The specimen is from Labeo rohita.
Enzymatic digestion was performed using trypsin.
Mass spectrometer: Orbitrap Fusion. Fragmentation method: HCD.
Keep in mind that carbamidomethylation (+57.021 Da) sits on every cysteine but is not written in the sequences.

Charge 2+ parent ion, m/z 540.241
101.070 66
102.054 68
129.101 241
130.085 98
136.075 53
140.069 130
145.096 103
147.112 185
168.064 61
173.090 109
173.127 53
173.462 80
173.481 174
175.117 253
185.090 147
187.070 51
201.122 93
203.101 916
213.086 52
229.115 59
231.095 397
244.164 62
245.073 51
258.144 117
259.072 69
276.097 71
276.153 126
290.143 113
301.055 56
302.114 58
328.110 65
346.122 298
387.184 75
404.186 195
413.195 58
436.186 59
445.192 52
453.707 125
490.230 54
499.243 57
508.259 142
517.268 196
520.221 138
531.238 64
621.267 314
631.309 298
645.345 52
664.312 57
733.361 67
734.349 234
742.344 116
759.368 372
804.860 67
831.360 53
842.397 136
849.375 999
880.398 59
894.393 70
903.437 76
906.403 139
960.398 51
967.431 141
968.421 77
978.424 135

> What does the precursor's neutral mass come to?
The m/z less the proton mass (1.00728), all multiplied by 2, is 1078.467 Da.

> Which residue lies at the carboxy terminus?
K, that is, lysine.

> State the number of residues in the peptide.
9 amino acid residues.

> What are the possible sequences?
{"TEDLTDEEK": "near certain, 99%"}

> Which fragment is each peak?
immonium E 102.054
y1-H2O 129.101
y1-NH3 130.085
y1 147.112
int DL-CO 201.122
a2 203.101
b2-H2O 213.086
int DL 229.115
b2 231.095
int ED 245.073
y2-H2O 258.144
y2 276.153
b3-H2O 328.110
b3 346.122
y3-H2O 387.184
int DLTD 445.192
y4 520.221
y5 621.267
y6 734.349
y7-H2O 831.360
y7 849.375
y8 978.424
Likely also present: ATM[Oxidation]QNLNDR [z=2] - b2 173.090, y1 175.117, y2 290.143, y3 404.186, y4 517.268, y5 631.309, y6 759.368, y7 906.403